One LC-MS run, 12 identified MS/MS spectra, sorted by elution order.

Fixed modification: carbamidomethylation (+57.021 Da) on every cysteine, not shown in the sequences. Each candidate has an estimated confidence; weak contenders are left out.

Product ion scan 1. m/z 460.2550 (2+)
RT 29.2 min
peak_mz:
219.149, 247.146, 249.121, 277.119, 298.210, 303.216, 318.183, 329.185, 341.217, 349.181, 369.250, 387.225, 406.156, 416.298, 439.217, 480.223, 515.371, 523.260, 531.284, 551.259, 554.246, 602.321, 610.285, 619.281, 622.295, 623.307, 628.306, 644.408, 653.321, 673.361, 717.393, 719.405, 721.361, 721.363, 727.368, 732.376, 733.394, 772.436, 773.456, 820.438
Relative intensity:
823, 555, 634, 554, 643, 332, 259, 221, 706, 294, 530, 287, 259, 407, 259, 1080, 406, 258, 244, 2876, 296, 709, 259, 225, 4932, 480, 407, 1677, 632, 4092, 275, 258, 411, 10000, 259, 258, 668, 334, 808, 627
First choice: VVVAAMSSR
Estimated probability: 99%
Protein's organism: Oncorhynchus mykiss | Order not shown by the fragments: S7-R9
Identified fragments: 298.210 b3, 341.217 internal-VVAA, 349.181 y3, 369.250 b4, 480.223 y4, 551.259 y5, 622.295 y6, 721.363 y7, 727.368 b8-H2O, 820.438 y8

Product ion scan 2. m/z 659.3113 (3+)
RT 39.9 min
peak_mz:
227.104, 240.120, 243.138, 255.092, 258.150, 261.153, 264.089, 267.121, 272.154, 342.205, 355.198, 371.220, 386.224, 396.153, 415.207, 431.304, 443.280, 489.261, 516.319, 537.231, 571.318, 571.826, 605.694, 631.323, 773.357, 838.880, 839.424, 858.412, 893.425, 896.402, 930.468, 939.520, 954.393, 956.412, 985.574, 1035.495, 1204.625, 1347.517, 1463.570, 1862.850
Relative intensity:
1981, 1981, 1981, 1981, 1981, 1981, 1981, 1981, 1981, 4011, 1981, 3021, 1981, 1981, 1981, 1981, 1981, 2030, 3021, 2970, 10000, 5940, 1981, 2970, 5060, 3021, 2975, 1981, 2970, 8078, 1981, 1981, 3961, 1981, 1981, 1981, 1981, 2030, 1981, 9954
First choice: IADMCEDPKERDDILR
Estimated probability: 90%
Order not shown by the fragments: C5-D7, P8-D12, D13-R16
Identified fragments: 355.198 internal-PKE, 516.319 y4, 571.318 y9^2+, 773.357 y12^2+, 838.880 y13^2+, 896.402 y14^2+, 1862.850 y15

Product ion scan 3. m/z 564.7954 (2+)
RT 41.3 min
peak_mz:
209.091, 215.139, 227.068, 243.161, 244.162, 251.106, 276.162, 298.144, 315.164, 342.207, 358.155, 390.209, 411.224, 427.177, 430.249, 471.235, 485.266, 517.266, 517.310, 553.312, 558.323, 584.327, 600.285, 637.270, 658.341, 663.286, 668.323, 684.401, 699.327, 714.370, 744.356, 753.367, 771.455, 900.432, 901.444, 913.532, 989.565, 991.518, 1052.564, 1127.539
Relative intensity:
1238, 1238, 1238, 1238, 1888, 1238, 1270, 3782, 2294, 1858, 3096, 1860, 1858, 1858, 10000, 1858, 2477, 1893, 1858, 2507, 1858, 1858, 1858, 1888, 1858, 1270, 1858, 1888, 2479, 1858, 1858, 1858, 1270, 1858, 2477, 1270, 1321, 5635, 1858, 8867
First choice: HGYLLDPTGR
Estimated probability: 98%
Protein's organism: Oncorhynchus mykiss | Order not shown by the fragments: G2-Y3, P7-R10
Identified fragments: 358.155 b3, 430.249 y4, 471.235 b4, 584.327 b5, 658.341 y6, 991.518 y9

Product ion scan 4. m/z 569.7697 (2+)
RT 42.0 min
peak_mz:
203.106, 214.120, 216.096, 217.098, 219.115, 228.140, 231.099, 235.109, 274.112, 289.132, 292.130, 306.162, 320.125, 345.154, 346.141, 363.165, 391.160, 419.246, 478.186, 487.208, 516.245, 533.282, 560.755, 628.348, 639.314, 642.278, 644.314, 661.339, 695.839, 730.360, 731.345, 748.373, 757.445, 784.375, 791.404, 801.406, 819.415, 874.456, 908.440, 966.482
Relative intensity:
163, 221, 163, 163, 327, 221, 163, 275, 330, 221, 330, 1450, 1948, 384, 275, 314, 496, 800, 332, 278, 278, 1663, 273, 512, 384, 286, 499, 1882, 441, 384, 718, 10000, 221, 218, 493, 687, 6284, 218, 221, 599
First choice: GDFASQNLMR
Estimated probability: 99%
Order not shown by the fragments: G1-D2, M9-R10
Identified fragments: 216.096 internal-SQ, 289.132 y2-NH3, 292.130 a3, 306.162 y2, 320.125 b3, 363.165 a4, 391.160 b4, 419.246 y3, 478.186 b5, 533.282 y4, 560.755 parent-H2O^2+, 644.314 y5-NH3, 661.339 y5, 730.360 y6-H2O, 731.345 y6-NH3, 748.373 y6, 801.406 y7-H2O, 819.415 y7, 966.482 y8

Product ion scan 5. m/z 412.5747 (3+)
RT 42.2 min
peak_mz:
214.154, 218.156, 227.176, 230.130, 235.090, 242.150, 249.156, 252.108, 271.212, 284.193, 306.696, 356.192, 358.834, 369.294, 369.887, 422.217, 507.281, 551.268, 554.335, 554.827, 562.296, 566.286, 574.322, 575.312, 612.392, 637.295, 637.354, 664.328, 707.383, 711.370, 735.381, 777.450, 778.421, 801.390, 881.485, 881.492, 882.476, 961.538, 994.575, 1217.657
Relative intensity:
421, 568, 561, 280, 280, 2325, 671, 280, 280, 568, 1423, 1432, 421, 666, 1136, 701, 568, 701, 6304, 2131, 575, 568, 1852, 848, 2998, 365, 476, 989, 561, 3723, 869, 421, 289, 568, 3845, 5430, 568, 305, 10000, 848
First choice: GAILGIHNEIAK
Estimated probability: 90%
Order not shown by the fragments: G1-A2, G5-I6, N8-K12
Identified fragments: 214.154 a3, 227.176 internal-IL, 242.150 b3, 252.108 internal-HN, 356.192 y6^2+, 369.887 y10^3+, 422.217 internal-GIHN, 554.335 y10^2+, 574.322 y5, 711.370 y6, 881.485 y8, 994.575 y9

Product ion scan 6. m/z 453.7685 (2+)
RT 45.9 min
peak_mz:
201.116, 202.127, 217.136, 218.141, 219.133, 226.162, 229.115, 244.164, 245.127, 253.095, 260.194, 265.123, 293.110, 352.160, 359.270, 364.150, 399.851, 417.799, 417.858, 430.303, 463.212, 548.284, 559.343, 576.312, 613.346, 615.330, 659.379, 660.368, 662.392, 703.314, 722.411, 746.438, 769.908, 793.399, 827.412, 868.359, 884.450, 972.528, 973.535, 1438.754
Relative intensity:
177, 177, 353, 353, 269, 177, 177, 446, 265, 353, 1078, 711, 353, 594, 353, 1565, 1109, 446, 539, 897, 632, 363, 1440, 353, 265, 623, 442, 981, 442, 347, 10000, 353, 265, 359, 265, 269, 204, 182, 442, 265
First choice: AIYEAVLK
Estimated probability: 99%
Order not shown by the fragments: A1-I2, L7-K8
Identified fragments: 260.194 y2, 359.270 y3, 364.150 internal-YEA, 430.303 y4, 559.343 y5, 722.411 y6

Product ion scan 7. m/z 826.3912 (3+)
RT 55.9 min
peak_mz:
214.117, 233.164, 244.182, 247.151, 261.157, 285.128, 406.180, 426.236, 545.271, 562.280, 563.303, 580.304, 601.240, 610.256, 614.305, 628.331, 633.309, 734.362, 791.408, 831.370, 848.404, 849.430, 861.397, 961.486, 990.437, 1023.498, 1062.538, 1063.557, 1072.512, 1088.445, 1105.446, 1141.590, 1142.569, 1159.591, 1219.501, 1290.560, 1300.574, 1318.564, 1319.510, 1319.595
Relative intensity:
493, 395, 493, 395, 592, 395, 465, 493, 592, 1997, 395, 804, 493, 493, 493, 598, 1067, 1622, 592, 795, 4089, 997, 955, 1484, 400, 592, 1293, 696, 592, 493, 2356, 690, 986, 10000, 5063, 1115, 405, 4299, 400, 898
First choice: IFFHGSGDEDNVPTINTAGVCAR
Estimated probability: 99%
Order not shown by the fragments: I1-F2, F3-D8, G19-V20, C21-R23
Identified fragments: 214.117 internal-NV, 233.164 a2, 261.157 b2, 406.180 y3, 426.236 internal-PTIN, 562.280 y5, 580.304 y11^2+, 601.240 b11-H2O^2+, 610.256 b11^2+, 633.309 y6, 734.362 y7, 831.370 y8-NH3, 848.404 y8, 861.397 b8, 961.486 y9, 990.437 b9, 1062.538 y10, 1105.446 b10, 1141.590 y11-H2O, 1142.569 y11-NH3, 1159.591 y11, 1219.501 b11, 1300.574 b12-H2O, 1318.564 b12

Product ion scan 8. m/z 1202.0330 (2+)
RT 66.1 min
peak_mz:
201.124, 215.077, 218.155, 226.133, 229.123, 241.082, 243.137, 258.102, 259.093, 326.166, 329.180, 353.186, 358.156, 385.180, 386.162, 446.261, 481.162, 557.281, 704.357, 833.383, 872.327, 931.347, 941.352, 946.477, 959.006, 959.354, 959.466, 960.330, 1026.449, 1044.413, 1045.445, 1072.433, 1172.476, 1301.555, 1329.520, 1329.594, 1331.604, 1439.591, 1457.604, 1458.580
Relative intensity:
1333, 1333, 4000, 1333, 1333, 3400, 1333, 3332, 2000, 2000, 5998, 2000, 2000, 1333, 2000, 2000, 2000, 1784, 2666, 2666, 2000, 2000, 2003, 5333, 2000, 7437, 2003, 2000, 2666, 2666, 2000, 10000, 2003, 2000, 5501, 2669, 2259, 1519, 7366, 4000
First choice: (-17.03)-QMEDDRNSLQEQLEEEVEAK
Estimated probability: 90%
Order not shown by the fragments: Q1-N7, Q10-E11, V17-K20
Identified fragments: 201.124 y2-NH3, 241.082 internal-EE-H2O, 259.093 internal-EE, 329.180 y3-H2O, 446.261 y4, 704.357 y6, 833.383 y7, 872.327 b7, 941.352 b8-H2O, 946.477 y8, 959.354 b8, 1072.433 b9, 1329.520 b11, 1439.591 b12-H2O, 1457.604 b12

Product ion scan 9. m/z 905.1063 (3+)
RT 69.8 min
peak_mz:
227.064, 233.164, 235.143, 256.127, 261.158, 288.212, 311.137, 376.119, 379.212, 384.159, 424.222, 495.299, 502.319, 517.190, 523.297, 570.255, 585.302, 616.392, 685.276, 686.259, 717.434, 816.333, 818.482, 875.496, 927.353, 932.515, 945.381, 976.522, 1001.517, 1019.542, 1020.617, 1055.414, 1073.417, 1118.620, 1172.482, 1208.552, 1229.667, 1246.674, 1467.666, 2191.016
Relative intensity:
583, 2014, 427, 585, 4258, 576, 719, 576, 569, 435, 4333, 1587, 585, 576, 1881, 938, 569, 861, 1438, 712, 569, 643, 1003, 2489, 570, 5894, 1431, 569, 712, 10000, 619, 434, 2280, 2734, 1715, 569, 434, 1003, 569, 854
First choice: LFYVPASGGAEDMEQVSGGTTNTILR
Estimated probability: 90%
Protein's organism: Oncorhynchus mykiss | Order not shown by the fragments: L1-F2, P5-E14, T21-R26
Identified fragments: 233.164 a2, 256.127 internal-PAS, 261.158 b2, 311.137 internal-FY, 376.119 internal-EDM, 424.222 b3, 495.299 a4, 523.297 b4, 717.434 y6, 818.482 y7, 875.496 y8, 932.515 y9, 1019.542 y10, 1118.620 y11, 1229.667 y12-NH3, 1246.674 y12, 1467.666 b14, 2191.016 y22

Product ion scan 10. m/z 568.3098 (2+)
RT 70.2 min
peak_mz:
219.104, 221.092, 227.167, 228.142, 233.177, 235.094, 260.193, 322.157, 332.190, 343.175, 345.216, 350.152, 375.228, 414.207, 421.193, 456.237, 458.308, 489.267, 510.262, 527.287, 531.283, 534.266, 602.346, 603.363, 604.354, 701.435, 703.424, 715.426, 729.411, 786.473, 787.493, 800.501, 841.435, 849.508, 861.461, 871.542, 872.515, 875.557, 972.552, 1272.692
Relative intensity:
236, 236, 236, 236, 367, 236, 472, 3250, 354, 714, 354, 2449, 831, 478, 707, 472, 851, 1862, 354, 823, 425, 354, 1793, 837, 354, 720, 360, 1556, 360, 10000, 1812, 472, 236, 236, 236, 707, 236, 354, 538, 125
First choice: YWAIINDLK
Estimated probability: 99%
Order not shown by the fragments: L8-K9
Identified fragments: 260.193 y2, 322.157 a2, 350.152 b2, 375.228 y3, 421.193 b3, 489.267 y4, 534.266 b4, 602.346 y5, 715.426 y6, 786.473 y7, 972.552 y8

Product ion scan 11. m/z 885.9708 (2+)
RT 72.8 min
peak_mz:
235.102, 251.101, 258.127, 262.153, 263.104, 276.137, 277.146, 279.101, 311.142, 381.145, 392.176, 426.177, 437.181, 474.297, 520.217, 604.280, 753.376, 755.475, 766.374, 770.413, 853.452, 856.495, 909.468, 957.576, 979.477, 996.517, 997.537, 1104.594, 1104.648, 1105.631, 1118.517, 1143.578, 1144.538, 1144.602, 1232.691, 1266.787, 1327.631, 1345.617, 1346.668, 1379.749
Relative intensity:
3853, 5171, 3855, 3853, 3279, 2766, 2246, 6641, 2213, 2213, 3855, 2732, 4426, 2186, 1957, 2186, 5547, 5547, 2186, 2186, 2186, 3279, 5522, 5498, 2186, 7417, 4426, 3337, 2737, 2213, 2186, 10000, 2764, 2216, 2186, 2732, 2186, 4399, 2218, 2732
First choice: IYDFQFTTPALVVEK
Estimated probability: 90%
Order not shown by the fragments: I1-D3, P9-L11, V12-K15
Identified fragments: 392.176 b3, 474.297 y4, 755.475 y7, 957.576 y9, 1104.648 y10, 1232.691 y11, 1379.749 y12

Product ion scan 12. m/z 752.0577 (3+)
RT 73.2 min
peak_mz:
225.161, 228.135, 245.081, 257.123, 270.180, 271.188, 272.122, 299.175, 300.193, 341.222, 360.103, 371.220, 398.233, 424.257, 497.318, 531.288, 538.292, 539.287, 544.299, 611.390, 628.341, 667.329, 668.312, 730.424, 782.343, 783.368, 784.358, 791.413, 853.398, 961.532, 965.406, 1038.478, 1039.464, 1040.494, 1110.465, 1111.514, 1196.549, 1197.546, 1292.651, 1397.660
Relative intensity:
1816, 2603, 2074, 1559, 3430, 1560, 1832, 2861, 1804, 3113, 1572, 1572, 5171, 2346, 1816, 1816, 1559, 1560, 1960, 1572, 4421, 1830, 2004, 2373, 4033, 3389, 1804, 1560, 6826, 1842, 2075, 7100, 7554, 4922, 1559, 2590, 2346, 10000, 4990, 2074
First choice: VAVAGVLTFTVSAGQADEDYLK
Estimated probability: 90%
Order not shown by the fragments: V1-V3, L7-V11, S12-A13, G14-Q15, D19-K22
Identified fragments: 228.135 internal-VAG, 257.123 internal-AGQ, 270.180 b3, 299.175 internal-AVAG, 341.222 b4, 360.103 internal-DED, 398.233 b5, 497.318 b6, 538.292 y4, 667.329 y5, 782.343 y6, 853.398 y7, 1038.478 y9, 1196.549 y11

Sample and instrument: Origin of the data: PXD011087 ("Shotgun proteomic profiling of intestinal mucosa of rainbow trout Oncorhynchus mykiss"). Species sampled: Oncorhynchus mykiss. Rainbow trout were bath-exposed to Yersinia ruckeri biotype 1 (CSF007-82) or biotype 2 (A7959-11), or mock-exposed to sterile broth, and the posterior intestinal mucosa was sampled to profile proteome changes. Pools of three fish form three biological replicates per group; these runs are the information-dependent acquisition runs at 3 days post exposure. Sample details: material: posterior intestinal mucosa; treatment: mock exposure (sterile tryptic soya broth); time: 3 days post exposure; extract: FASP tryptic digest. Peptides were generated by digestion with trypsin. Note that the instrument was TripleTOF 5600.